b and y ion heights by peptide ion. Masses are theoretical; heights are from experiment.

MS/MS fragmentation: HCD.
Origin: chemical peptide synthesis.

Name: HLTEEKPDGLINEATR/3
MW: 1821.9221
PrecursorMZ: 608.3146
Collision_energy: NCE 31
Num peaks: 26
175.119 8 y1
251.150 100 b2
276.167 2 y2
347.204 15 y3
352.198 8 b3
418.219 6 b7^2+
475.733 17 b8^2+
476.246 17 y4
481.241 10 b4
504.243 2 b9^2+
543.283 40 y10^2+
560.785 15 b10^2+
590.289 54 y5
607.330 17 y11^2+
610.283 23 b5
617.327 6 b11^2+
671.852 10 y12^2+
703.373 40 y6
736.373 4 y13^2+
738.378 15 b6
786.897 73 y14^2+
816.457 8 y7
843.439 29 y15^2+
873.479 38 y8
988.506 17 y9
1085.559 67 y10

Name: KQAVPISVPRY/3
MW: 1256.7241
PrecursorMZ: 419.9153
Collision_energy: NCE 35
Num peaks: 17
182.081 1 y1
214.137 1 b4^2+
218.121 7 y3^2+
257.161 4 b2
262.663 4 b5^2+
311.171 2 y5^2+
328.198 7 b3
338.182 3 y2
427.266 100 b4
435.235 75 y3
524.319 20 b5
534.303 13 y4
621.336 99 y5
637.403 6 b6
724.435 6 b7
734.420 8 y6
831.472 3 y7

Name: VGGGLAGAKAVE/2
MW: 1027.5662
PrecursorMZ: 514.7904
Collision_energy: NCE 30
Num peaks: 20
148.060 46 y1
157.097 36 b2
214.119 23 b3
247.129 13 y2
271.140 42 b4
384.224 17 b5
391.730 9 b10^2+
441.264 5 b11^2+
446.261 16 y4
455.261 12 b6
517.298 9 y5
574.320 71 y6
583.320 5 b8
645.357 100 y7
758.441 17 y8
782.452 45 b10
815.462 14 y9
872.484 25 y10
881.520 18 b11
929.505 62 y11

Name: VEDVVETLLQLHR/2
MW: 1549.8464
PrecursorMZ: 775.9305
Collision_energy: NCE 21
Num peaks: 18
175.119 40 y1
229.118 20 b2
312.178 60 y2
344.145 40 b3
425.262 40 y3
443.214 80 b4
542.282 40 b5
553.320 60 y4
604.362 40 y10^2+
661.875 80 y11^2+
666.405 60 y5
779.489 40 y6
880.536 60 y7
885.456 20 b8
998.540 20 b9
1009.579 100 y8
1108.647 80 y9
1376.742 20 b12

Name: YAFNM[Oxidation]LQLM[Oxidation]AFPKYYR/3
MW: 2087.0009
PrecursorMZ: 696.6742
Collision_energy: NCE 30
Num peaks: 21
175.119 16 y1
235.108 83 b2
338.182 16 y2
363.700 7 y5^2+
472.753 6 y7^2+
496.219 6 b4
501.246 14 y3
546.271 18 y8^2+
602.813 29 y9^2+
666.842 45 y10^2+
723.384 64 y11^2+
726.393 100 y5
796.902 35 y12^2+
853.923 43 y13^2+
873.462 22 y6
927.458 39 y14^2+
944.499 31 y7
962.976 12 y15^2+
1091.534 24 y8
1204.618 17 y9
1332.677 7 y10

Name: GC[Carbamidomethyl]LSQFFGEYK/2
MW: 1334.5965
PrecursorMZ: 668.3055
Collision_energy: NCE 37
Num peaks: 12
147.113 19 y1
218.059 100 b2
310.176 61 y2
331.143 7 b3
418.175 5 b4
439.219 6 y3
496.240 43 y4
643.309 40 y5
790.377 34 y6
918.436 7 y7
1005.468 37 y8
1118.552 11 y9

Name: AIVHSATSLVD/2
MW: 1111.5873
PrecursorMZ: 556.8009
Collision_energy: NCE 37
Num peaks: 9
134.045 67 y1
185.128 22 b2
233.113 100 y2
421.256 52 b4
508.288 59 b5
579.325 56 b6
680.373 72 b7
767.405 100 b8
880.489 44 b9

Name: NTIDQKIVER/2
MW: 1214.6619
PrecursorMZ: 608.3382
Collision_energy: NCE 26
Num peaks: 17
175.119 22 y1
216.098 48 b2
304.162 16 y2
329.182 12 b3
403.230 29 y3
444.209 17 b4
500.793 64 y8^2+
516.314 32 y4
551.317 41 y9^2+
572.267 7 b5
644.409 25 y5
700.362 6 b6
772.468 40 y6
813.446 10 b7
887.495 100 y7
1000.579 50 y8
1041.557 11 b9

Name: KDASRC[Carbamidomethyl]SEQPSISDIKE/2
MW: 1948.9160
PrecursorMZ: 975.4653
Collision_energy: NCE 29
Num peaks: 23
148.060 6 y1
244.129 6 b2
276.155 51 y2
389.239 40 y3
504.266 8 y4
531.735 5 b9^2+
558.299 6 b5
591.298 22 y5
623.778 11 b11^2+
680.320 7 b12^2+
704.383 6 y6
723.836 8 b13^2+
781.349 100 b14^2+
837.891 51 b15^2+
853.904 43 y15^2+
888.467 29 y8
901.939 45 b16^2+
934.405 27 b8
1016.526 5 y9
1062.463 57 b9
1246.548 6 b11
1359.632 8 b12
1561.691 8 b14

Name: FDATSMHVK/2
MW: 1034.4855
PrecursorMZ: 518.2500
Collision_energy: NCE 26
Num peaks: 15
147.113 10 y1
246.181 8 y2
263.103 76 b2
334.140 18 b3
351.684 3 y6^2+
383.240 9 y3
387.202 22 y7^2+
435.187 4 b4
444.716 14 y8^2+
514.281 9 y4
601.313 38 y5
702.360 50 y6
773.397 100 y7
790.319 6 b7
888.424 52 y8

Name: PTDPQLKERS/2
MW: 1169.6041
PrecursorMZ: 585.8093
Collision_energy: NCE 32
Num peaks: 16
199.108 8 b2
262.151 4 y2
314.135 29 b3
391.194 4 y3
429.246 66 y7^2+
486.759 15 y8^2+
519.289 11 y4
533.288 4 b9^2+
537.283 12 y9^2+
539.246 2 b5
632.373 14 y5
652.330 3 b6
760.431 8 y6
857.484 100 y7
972.511 22 y8
1073.559 17 y9